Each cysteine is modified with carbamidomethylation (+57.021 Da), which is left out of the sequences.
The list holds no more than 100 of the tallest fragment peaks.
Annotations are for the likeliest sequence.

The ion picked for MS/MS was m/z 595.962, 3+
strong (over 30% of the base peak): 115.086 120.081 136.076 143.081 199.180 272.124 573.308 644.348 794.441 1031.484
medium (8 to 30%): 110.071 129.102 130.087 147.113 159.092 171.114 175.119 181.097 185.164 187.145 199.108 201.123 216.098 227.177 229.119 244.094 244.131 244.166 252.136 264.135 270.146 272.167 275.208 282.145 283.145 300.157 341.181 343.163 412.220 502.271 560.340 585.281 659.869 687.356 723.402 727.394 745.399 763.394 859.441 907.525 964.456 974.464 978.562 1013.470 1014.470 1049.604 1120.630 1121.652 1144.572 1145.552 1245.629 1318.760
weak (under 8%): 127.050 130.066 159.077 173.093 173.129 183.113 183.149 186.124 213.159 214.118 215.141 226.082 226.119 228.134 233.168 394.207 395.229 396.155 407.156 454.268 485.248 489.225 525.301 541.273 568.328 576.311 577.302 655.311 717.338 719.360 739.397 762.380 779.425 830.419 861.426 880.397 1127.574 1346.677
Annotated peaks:
175.12	y1
502.27	y4
573.31	y5
644.35	y6
745.40	y7
859.44	y8
974.46	y9
1031.48	y10
1144.57	y11
1245.63	y12
1346.68	y13
143.08	b1
272.12	b2
343.16	b3
485.25	y4-17
727.39	y7-18
1013.47	y10-18
1014.47	y10-17
115.09	a1
244.13	a2
252.14	internal-APT-18
270.15	internal-APT
282.15	internal-PTT-18
300.16	internal-PTT
Best hit: (+43.01)-VEAPTTLGDNTAANNVR, more likely than not
Observed mass: 1784.864 Da

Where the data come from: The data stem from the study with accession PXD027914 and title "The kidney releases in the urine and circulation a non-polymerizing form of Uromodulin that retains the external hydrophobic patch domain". Species of origin: Homo sapiens. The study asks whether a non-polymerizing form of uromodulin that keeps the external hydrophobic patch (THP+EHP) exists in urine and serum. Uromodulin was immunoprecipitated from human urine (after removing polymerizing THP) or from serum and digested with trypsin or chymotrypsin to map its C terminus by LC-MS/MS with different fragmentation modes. Recorded for this sample: material: urine; method: Orbitrap Exploris 480, FAIMS 3 compensation voltages, 180 min gradient. For digestion, trypsin was used. How were the ions fragmented? By HCD.